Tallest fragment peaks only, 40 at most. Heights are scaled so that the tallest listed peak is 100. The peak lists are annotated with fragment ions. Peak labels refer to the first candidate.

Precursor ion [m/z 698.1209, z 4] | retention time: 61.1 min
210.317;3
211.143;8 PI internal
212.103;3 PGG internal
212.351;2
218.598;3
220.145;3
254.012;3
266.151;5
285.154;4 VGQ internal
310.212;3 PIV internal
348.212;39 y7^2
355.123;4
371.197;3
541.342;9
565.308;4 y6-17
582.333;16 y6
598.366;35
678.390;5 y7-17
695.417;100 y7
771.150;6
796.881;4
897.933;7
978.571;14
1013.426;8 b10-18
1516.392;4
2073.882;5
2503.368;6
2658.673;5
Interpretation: VESSSGEAFHVGKTPIVGQPSIPGGPVR
Estimated confidence: tentative, 60%
Next best: none

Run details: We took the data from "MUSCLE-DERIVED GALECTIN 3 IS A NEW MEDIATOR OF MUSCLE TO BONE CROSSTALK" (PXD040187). The sample was prepared from Mus musculus. Proteolytic enzyme: trypsin. Instrument = Q Exactive.